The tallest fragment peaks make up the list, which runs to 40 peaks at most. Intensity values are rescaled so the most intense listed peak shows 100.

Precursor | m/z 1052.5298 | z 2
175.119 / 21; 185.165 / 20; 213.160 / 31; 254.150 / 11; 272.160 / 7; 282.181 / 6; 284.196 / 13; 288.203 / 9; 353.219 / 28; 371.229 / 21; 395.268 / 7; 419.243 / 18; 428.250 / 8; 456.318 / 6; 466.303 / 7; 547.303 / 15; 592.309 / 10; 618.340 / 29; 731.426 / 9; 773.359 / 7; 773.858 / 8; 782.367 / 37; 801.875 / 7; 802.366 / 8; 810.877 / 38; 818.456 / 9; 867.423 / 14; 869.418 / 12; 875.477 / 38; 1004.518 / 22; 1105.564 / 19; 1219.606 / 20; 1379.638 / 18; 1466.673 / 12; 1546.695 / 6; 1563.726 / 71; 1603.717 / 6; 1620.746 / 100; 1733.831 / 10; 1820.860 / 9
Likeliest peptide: VIASLGPSC(+57.02)NTEGSIAQMIR 99%
Modified residues: carbamidomethylation on C9
Precursor mass error: -0.1 ppm
Backbone bonds with an ion: 18 of 19
Residues the ladder does not order: V1-I2
Identified fragments: {"175.119": "y(1)", "288.203": "y(2)", "419.243": "y(3)", "547.303": "y(4)", "618.340": "y(5)", "731.426": "y(6)", "818.456": "y(7)", "875.477": "y(8)", "1004.518": "y(9)", "1105.564": "y(10)", "1219.606": "y(11)", "1379.638": "y(12)", "1466.673": "y(13)", "1563.726": "y(14)", "782.367": "y(14)^2", "1620.746": "y(15)", "810.877": "y(15)^2", "1733.831": "y(16)", "867.423": "y(16)^2", "1820.860": "y(17)", "213.160": "b(2)", "284.196": "b(3)", "371.229": "b(4)", "1546.695": "y(14)-NH3", "773.359": "y(14)-H2O^2", "773.858": "y(14)-NH3^2", "1603.717": "y(15)-NH3", "801.875": "y(15)-H2O^2", "802.366": "y(15)-NH3^2", "353.219": "b(4)-H2O", "466.303": "b(5)-H2O", "185.165": "a(2)", "254.150": "IAS-H2O internal", "272.160": "IAS internal"}

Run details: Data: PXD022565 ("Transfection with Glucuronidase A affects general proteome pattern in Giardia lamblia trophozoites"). Taxonomy: Giardia duodenalis assemblage B. Sample details: strain: WBC6; material: trophozoites; genotype: wild type (untransfected); medium: modified TYI-S-33. Proteins were cut into peptides with trypsin. Fragmentation was carried out by HCD, with Q Exactive HF as the instrument.